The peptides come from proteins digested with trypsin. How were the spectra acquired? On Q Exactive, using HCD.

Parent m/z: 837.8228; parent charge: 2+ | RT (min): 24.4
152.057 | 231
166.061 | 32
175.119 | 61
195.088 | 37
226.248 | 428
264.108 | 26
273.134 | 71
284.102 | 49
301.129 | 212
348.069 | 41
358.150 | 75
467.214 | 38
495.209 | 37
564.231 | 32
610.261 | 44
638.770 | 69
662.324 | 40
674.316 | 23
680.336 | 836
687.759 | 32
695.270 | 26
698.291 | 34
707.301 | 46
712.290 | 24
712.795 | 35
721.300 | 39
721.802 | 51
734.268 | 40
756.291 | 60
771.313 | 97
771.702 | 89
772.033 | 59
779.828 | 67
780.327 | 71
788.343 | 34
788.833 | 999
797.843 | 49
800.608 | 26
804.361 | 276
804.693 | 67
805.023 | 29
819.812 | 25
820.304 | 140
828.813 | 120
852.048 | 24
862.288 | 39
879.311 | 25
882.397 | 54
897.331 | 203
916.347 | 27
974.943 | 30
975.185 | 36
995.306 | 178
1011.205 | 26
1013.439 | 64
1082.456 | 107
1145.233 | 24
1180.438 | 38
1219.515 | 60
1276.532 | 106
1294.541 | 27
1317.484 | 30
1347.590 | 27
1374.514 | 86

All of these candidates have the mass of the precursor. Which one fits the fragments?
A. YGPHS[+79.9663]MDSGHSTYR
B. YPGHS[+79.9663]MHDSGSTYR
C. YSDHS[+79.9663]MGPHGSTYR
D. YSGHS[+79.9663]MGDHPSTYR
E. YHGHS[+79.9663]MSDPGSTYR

YHGHS[+79.9663]MSDPGSTYR (E). Matches (b and y ions) = 2 for A, 2 for B, 2 for C, 2 for D and 13 for E.

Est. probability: 99%
Peak labels:
175.119 y1
680.336 y6
882.397 y8
1013.439 y9
1180.438 y10
1317.484 y11
1374.514 y12
687.759 y12^2
756.291 y13^2
301.129 b2
358.150 b3
495.209 b4
995.306 b8
662.324 y6-H2O
1082.456 y10-H3PO4
1219.515 y11-H3PO4
610.261 y11-H3PO4^2
1276.532 y12-H3PO4
638.770 y12-H3PO4^2
707.301 y13-H3PO4^2
564.231 b5-H3PO4
695.270 b6-H3PO4
897.331 b8-H3PO4
273.134 a2
467.214 a4
788.833 p-H3PO4^2
828.813 p-H2O^2
195.088 int(HG)